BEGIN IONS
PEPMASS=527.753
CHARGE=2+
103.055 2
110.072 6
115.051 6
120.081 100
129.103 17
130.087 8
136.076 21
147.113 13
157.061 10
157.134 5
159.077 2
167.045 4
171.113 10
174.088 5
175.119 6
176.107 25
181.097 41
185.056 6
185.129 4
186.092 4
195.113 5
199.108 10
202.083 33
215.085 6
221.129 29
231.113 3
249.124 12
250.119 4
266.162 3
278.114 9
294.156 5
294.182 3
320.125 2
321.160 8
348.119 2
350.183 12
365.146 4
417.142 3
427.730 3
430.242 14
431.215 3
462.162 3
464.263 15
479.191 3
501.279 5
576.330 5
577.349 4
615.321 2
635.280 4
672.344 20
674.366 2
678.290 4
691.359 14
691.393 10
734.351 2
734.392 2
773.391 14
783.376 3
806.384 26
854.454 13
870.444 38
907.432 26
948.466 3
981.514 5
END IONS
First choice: FTDDRVC[+71.0371]K
Confidence: very likely
Competing matches: none
Chemical formula: C44H71N13O15S | Monoisotopic mass: 1053.4913 Da | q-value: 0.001 | Stretches of unproven order: none
Fragment matches:
ion	m/z
immonium F	120.081
y1-H2O	129.103
y1-NH3	130.087
y1	147.113
a2	221.129
b2-H2O	231.113
b2	249.124
y2	321.160
y4	576.330
b5	635.280
y5	691.359
b6	734.351
y6	806.384
y7	907.432

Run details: Organism of origin: Mus musculus. Protein digestion was performed with trypsin. The mass spectrometer used for acquisition was Q Exactive HF. Multiply charged fragments may be listed at their singly charged m/z, since the data were charge-deconvoluted.